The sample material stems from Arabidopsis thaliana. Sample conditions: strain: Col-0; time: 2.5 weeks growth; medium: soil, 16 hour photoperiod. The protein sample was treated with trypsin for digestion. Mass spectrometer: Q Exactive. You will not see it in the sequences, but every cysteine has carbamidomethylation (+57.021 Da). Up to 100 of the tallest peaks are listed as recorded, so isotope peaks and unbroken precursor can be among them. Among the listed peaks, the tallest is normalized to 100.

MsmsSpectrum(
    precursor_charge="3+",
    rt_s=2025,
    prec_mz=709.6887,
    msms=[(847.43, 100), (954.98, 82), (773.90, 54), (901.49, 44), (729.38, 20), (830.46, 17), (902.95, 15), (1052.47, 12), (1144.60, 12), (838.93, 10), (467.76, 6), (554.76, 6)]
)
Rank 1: AFSQFSSDLDKATQNQLAR
Match confidence: strong, 90%
Elemental formula: C91H143N27O32 | Calculated mass: 2126.0392 Da | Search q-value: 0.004 | Protein match: ATP synthase subunit alpha, chloroplastic (atpA, P56757) | Residues: 395-413 | Protein's organism: Arabidopsis thaliana | Precursor neutral mass: 2126.044 Da | Residues the ladder does not order: A1-F2, S3-Q4, S6-L9, D10-K11, T13-R19
Interpreted peaks: 830.46 (y7), 901.49 (y8), 1144.60 (y10), 773.90 (y14(2+)), 847.43 (y15(2+)), 954.98 (y17(2+)), 838.93 (y15-NH3(2+)), 902.95 (y16-NH3(2+))